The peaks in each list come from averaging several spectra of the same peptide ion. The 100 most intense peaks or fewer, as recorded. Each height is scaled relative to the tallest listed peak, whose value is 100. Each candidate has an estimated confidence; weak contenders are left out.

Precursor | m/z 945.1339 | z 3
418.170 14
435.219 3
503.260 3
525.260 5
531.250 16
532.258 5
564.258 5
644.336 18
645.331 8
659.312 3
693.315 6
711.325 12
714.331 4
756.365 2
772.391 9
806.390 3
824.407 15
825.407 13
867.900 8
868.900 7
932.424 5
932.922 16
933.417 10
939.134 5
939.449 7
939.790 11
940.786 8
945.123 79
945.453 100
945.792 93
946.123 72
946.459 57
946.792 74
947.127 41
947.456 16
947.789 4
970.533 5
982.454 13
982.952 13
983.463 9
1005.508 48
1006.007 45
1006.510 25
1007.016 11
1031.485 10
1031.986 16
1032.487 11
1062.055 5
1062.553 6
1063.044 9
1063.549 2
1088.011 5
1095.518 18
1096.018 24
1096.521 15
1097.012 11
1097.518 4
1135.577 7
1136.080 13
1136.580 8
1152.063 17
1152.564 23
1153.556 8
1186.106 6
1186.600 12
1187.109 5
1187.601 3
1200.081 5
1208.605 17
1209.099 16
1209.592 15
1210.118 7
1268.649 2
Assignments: 418.170 = b4, 503.260 = a5, 531.250 = b5, 532.258 = b5+i, 644.336 = b6, 645.331 = b6+i, 772.391 = b7, 867.900 = y14^2, 932.424 = y15^2, 939.134 = precursor-H2O^3, 939.449 = precursor-NH3^3, 939.790 = precursor-NH3^3+i, 945.123 = precursor^3, 945.453 = precursor^3+i, 945.792 = precursor^3+2i, 946.123 = precursor^3+3i, 970.533 = b9, 1031.485 = y17^2, 1031.986 = y17^2+i, 1032.487 = y17^2+2i, 1095.518 = y18^2, 1096.018 = y18^2+i, 1096.521 = y18^2+2i, 1097.012 = y18^2+3i, 1152.063 = y19^2, 1152.564 = y19^2+i, 1200.081 = y20-NH3^2, 1208.605 = y20^2, 1209.099 = y20^2+i, 1209.592 = y20^2+2i
Top candidate: SGC(+57.02)ILLQVVEGNRPDFFLC(+57.02)NTHTR (confidence 0.90)
Formula: C122H193N37O37S2; Calculated monoisotopic mass: 2832.3800 Da

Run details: The sample was taken from Zea mays. Acquired with CID fragmentation.